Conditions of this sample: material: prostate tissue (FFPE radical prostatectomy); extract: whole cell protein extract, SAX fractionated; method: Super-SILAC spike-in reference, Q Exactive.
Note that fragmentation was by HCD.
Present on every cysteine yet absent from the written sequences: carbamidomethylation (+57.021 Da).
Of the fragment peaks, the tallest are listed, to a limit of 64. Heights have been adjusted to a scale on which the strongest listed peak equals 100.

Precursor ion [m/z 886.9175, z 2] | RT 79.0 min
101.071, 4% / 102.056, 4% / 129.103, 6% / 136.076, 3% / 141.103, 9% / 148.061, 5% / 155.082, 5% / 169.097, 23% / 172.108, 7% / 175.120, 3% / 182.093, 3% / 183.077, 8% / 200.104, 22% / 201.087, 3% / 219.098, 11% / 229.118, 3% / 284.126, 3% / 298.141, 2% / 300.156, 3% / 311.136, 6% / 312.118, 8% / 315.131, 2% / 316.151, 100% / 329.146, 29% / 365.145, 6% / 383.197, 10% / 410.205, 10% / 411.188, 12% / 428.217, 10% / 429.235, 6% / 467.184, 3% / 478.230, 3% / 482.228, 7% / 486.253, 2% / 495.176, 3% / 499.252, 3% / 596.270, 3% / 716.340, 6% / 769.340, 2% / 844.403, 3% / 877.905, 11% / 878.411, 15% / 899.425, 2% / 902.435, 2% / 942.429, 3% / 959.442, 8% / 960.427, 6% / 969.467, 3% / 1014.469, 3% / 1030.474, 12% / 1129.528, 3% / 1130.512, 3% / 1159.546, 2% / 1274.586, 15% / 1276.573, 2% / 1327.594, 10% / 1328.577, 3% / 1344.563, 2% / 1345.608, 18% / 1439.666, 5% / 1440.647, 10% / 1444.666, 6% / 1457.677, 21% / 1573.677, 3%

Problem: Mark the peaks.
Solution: 148.061 y1 +E | 219.098 y2 +A | 316.151 y3 +P | 429.235 y4 +L | 1159.546 y10 | 1274.586 y11 +N[Deamidated] | 1345.608 y12 +A | 200.104 b2 +QA | 329.146 b3 +E | 428.217 b4 +V | 499.252 b5 +A | 1457.677 b13 | 201.087 y2-H2O | 298.141 y3-H2O | 1014.469 y9-NH3 | 1327.594 y12-H2O | 1328.577 y12-NH3 | 182.093 b2-H2O | 183.077 b2-NH3 | 311.136 b3-H2O | 312.118 b3-NH3 | 410.205 b4-H2O | 411.188 b4-NH3 | 482.228 b5-NH3 | 596.270 b6-H2O | 1439.666 b13-H2O | 1440.647 b13-NH3 | 101.071 a1 | 172.108 a2 | 877.905 prec-H2O++ | 141.103 int. PA-CO | 169.097 int. PA | 229.118 int. EV | 300.156 int. AEV | 315.131 int. AN[Deamidated]Q | 486.253 int. KEDL | 102.056 E immonium | 878.411 prec-H2O++ iso1

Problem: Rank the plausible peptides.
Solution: QAEVAN[Deamidated]QETKEDLPAE
Reliability: probable, 95%